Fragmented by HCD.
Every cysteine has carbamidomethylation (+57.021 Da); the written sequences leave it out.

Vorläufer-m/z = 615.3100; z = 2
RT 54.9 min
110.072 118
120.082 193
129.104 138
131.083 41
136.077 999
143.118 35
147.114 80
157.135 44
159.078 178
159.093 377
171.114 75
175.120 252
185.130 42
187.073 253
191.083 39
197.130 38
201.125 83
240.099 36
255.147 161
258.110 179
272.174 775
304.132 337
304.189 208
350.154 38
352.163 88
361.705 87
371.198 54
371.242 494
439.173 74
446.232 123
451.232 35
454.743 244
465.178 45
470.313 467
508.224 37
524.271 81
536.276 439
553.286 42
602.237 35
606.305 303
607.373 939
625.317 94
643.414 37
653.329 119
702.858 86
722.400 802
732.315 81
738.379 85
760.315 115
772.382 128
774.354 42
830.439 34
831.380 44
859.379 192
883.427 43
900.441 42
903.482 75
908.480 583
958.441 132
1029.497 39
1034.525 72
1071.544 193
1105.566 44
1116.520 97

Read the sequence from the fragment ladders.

With a charge of 2+, the precursor at m/z 615.3100 amounts to 1228.605 Da as a neutral molecule.

y ladder, starting at 19.018 for water plus a proton, read from the C-terminus:
y1 175.120: +156.102 = R
y2 272.174: +97.054 = P
y3 371.242: +99.068 = V
y4 470.313: +99.071 = V
y5 607.373: +137.060 = H
y6 722.400: +115.027 = possibly D
y7 908.480: +186.080 = W
y8 1071.544: +163.064 = Y
From: last y ion; to: whole peptide (MH+); difference: 158.07 = a gap that fits A + S, or G + T (order open)

b series read N-terminus first; origin at a proton (1.007):
b2 159.078: +158.071 = a gap that fits A + S, or G + T (order open)
b4 508.224: +349.146 = a gap that fits W + Y (order open)
b6 760.315: +252.091 = a gap that fits D + H (order open)
b7 859.379: +99.064 = V
b8 958.441: +99.062 = V
Beyond the last b ion, up to the whole peptide (MH+, less water): 253.16 = a gap that fits P + R (order open)

Sequence with mass gaps: <158.071>YW<115.027>HVVPR.

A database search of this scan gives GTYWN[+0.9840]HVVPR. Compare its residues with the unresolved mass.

GT accounts for the 158.071 gap (calc. 158.069).
N[+0.9840] accounts for the 115.027 gap (calc. 115.027).
The peptide's calculated mass is 1228.599 Da.

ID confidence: secure
Fragment assignments: {"y(1)": 175.12, "y(2)": 272.17, "y(3)": 371.24, "y(4)": 470.31, "y(5)": 607.37, "y(5)^2+": 304.19, "y(6)": 722.40, "y(6)^2+": 361.71, "y(7)": 908.48, "y(7)^2+": 454.74, "y(8)": 1071.54, "y(8)^2+": 536.28, "b(2)": 159.08, "b(4)": 508.22, "b(6)": 760.32, "b(7)": 859.38, "b(8)": 958.44, "y(2)-17": 255.15, "y(7)-17^2+": 446.23, "b(3)-18": 304.13, "a(2)": 131.08, "a(6)": 732.32, "a(7)": 831.38, "precursor-18^2+": 606.31, "internal-VP": 197.13, "internal-YW": 350.15, "internal-N[+0.9840]HV": 352.16, "internal-WN[+0.9840]H": 439.17, "internal-N[+0.9840]HVV": 451.23, "internal-YWN[+0.9840]": 465.18, "internal-YWN[+0.9840]H": 602.24, "Imm-H": 110.07, "Imm-Y": 136.08, "Imm-W": 159.09}